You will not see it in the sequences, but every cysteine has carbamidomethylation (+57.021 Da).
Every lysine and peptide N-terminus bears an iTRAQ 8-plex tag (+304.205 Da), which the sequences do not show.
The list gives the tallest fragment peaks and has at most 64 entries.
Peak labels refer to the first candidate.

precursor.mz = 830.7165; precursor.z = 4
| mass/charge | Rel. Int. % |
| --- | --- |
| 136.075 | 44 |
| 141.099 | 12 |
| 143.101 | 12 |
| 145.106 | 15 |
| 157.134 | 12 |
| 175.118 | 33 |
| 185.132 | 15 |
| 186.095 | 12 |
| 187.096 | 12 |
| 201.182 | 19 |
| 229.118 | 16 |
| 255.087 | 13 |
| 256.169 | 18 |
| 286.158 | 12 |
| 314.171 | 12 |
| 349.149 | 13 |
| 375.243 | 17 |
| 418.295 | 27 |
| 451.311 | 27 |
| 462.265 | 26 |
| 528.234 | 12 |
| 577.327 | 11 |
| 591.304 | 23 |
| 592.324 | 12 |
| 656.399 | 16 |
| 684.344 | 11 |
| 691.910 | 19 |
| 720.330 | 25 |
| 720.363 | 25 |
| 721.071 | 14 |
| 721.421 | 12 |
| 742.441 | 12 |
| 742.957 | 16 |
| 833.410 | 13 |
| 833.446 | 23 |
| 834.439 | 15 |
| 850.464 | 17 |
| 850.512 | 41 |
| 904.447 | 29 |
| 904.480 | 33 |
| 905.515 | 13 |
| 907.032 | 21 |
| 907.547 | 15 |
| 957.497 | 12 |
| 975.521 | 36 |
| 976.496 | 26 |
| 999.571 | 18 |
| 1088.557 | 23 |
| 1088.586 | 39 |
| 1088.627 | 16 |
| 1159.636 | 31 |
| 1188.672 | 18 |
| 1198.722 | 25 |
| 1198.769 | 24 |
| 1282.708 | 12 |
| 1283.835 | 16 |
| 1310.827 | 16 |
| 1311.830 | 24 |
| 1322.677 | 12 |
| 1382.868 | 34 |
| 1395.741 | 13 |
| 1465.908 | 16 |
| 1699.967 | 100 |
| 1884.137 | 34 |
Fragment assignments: 175.118 [y1] | 462.265 [y4] | 591.304 [y5] | 720.363 [y6] | 833.446 [y7] | 904.480 [y8] | 975.521 [y9] | 1088.586 [y10] | 1159.636 [y11] | 1322.677 [y12] | 418.295 [b1] | 1198.769 [b8] | 1311.830 [b9] | 1382.868 [b10] | 1699.967 [b13] | 850.512 [b13++] | 907.032 [b14++] | 1884.137 [b15] | 999.571 [b16++] | 957.497 [y9-H2O] | 1465.908 [b11-H2O] | 1283.835 [a9] | 229.118 [internal DI] | 314.171 [internal AEL] | 349.149 [internal ANY] | 136.075 [Y immonium]
Top candidate: ILLRPTAELATTDIANYALAALEESSIR
Probability correct: 0.99
Chemical formula: C140[13C]7H247N38[15N]O47
Calculated monoisotopic mass: 3318.8342 Da
Intensity explained: 55%
Bonds covered: 17 of 27
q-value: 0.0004
Order not shown by the fragments: L2-E8, T11-D13, S25-I27

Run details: Species of origin: Arachis hypogaea. Experimental condition: run type: fraction series; material: shell; extract: high-pH reversed-phase peptide fraction; itraq channels: mixed treatment conditions. For digestion, trypsin was used. Source instrument: TripleTOF 5600.